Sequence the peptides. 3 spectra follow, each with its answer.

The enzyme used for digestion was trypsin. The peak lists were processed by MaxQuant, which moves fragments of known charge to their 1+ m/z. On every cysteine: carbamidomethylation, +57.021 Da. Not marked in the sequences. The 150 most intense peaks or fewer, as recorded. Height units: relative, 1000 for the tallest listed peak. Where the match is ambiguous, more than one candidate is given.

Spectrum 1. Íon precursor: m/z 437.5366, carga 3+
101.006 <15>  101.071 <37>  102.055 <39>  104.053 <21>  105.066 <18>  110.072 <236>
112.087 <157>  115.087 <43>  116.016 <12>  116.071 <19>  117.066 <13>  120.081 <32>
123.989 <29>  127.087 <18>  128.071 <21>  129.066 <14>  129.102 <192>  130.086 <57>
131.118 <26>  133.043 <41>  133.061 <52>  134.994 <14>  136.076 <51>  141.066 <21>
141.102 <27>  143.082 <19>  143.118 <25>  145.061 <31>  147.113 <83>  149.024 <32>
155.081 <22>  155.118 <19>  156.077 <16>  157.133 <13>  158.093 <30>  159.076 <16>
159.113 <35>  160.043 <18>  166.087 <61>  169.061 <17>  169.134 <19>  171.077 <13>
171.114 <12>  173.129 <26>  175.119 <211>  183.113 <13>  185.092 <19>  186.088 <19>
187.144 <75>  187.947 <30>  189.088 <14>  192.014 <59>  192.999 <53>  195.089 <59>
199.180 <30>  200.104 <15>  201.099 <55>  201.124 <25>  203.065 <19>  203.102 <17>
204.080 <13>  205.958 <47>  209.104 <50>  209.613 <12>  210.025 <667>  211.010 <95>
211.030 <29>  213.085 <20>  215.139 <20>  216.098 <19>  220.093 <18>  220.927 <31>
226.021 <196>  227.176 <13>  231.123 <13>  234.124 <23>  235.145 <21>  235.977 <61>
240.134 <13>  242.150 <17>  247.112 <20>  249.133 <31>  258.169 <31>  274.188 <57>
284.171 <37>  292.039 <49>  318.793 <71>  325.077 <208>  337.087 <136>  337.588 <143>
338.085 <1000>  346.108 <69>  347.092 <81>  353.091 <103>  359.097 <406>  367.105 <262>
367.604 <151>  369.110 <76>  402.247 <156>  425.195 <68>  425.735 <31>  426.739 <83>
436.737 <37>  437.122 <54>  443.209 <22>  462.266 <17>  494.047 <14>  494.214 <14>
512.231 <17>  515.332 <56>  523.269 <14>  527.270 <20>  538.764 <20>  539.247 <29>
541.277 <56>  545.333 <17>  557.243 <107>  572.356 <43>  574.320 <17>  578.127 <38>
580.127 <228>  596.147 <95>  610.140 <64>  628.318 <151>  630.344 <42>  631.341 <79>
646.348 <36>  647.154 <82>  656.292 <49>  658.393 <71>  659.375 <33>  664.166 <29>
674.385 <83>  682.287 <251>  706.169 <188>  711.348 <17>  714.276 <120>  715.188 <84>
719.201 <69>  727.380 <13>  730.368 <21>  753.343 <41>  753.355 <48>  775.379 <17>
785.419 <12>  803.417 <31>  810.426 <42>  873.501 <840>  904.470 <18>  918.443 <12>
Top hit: HGFTNPDADAHK selected as M+1
Estimated confidence: 0.85
Theoretical neutral mass: 1308.5847 Da; Intensity explained: 10%; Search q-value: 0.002; Neutral mass: 1309.588 Da (M+1 peak); Order not fixed by the main ion series: H1-G2, F3-T4, A8-A10
Peak annotations: {"110.072": "immonium H", "129.102": "y(1)-H2O", "557.243": "b(5)", "147.113": "y(1)", "425.195": "b(4)-H2O", "195.089": "b(2)", "130.086": "y(1)-NH3", "541.277": "y(5)", "656.292": "y(6)", "753.355": "y(7)", "284.171": "y(2)", "120.081": "immonium F", "539.247": "b(5)-H2O", "443.209": "b(4)", "523.269": "y(5)-H2O"}

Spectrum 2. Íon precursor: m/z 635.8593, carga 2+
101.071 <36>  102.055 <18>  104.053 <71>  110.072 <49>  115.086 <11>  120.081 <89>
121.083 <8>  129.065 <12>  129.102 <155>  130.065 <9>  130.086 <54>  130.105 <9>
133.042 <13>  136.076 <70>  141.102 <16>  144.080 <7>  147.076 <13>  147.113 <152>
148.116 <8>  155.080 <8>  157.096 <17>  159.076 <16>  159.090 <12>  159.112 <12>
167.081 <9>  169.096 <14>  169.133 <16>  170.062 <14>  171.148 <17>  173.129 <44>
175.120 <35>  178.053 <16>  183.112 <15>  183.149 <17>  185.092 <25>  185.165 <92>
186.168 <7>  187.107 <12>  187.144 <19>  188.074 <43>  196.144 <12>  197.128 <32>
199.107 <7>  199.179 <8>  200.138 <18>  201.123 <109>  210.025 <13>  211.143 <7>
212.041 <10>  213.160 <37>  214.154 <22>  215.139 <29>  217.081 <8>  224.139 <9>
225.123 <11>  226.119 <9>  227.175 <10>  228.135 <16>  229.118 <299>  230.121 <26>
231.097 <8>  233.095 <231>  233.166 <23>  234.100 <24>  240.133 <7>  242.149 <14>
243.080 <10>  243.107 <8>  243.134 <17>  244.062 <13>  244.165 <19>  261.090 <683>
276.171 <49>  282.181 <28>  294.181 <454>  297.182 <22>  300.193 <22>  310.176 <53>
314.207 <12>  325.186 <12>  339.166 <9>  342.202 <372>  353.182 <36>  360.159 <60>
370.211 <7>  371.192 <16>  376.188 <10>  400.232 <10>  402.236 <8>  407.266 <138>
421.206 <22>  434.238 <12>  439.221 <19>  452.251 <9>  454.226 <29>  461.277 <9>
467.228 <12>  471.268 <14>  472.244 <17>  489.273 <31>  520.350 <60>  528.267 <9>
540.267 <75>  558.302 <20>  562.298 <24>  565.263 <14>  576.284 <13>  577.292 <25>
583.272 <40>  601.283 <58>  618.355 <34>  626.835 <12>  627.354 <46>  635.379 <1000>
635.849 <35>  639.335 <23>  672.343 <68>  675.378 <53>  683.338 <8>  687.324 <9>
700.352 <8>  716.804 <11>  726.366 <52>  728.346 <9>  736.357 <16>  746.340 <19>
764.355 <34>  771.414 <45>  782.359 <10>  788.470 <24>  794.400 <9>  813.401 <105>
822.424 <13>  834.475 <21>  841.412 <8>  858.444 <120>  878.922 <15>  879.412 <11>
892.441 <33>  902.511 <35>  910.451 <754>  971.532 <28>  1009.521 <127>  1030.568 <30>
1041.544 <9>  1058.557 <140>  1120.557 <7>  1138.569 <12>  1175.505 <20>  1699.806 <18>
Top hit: LVSLSVNSAGAPR
Estimated confidence: 0.90
Theoretical neutral mass: 1269.7041 Da; Intensity explained: 9%; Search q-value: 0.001; Neutral mass: 1269.704 Da; Order not fixed by the main ion series: L1-V2, G10-P12
Peak annotations: {"1058.557": "y(11)", "858.444": "y(9)", "185.165": "a(2)", "672.343": "y(7)", "627.354": "precursor-NH3++", "771.414": "y(8)", "213.160": "b(2)", "175.120": "y(1)", "971.532": "y(10)", "282.181": "b(3)-H2O", "300.193": "b(3)", "558.302": "y(6)", "471.268": "y(5)", "400.232": "y(4)", "1041.544": "y(11)-NH3", "841.412": "y(9)-NH3", "186.168": "a(2) isotope"}

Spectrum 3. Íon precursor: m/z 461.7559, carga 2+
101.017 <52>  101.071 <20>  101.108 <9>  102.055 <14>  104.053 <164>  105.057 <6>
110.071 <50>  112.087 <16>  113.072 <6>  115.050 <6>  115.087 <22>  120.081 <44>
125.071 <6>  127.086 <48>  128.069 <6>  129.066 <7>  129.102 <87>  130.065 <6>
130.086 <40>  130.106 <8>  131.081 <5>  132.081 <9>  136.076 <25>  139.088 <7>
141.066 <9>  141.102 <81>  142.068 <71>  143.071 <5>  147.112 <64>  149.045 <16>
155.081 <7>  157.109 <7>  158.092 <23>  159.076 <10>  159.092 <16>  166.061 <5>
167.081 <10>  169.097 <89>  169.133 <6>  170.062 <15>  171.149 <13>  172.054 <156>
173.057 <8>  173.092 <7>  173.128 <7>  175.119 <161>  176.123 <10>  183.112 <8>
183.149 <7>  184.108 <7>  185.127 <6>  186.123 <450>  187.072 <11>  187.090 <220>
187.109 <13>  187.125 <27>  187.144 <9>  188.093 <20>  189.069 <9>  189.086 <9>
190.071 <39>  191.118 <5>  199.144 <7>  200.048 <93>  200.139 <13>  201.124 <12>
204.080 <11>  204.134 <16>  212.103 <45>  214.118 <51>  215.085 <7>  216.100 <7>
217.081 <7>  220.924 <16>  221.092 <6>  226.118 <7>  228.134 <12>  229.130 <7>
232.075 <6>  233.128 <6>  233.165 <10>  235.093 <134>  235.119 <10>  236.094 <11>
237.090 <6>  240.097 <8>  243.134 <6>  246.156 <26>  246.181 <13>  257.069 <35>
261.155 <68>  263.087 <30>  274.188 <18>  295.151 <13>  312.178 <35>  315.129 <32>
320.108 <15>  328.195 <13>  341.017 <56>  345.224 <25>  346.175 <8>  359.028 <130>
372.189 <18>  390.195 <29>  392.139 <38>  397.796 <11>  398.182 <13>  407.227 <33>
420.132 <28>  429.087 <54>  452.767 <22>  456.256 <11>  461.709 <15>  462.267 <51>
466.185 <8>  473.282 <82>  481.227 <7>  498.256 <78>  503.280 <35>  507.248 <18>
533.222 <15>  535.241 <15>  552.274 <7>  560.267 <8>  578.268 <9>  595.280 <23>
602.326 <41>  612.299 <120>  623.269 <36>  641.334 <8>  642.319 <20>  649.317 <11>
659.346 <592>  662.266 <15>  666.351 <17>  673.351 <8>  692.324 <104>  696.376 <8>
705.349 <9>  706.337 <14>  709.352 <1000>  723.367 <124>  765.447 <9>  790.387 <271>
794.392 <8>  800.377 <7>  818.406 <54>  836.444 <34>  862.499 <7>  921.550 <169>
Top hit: KQYLEGGK
Estimated confidence: 0.85
Theoretical neutral mass: 921.4920 Da; Intensity explained: 17%; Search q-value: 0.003; Neutral mass: 921.497 Da; Order not fixed by the main ion series: K1-Q2
Peak annotations: {"186.123": "y(2)-H2O", "187.090": "y(4)-NH3++", "129.102": "y(1)-H2O", "261.155": "y(3)", "147.112": "y(1)", "130.086": "y(1)-NH3", "503.280": "y(5)", "390.195": "y(4)", "136.076": "immonium Y", "101.071": "immonium Q", "372.189": "y(4)-H2O", "666.351": "y(6)", "204.134": "y(2)", "102.055": "immonium E", "187.109": "y(2)-NH3", "649.317": "y(6)-NH3", "101.108": "a(1)", "130.106": "y(1)-H2O isotope"}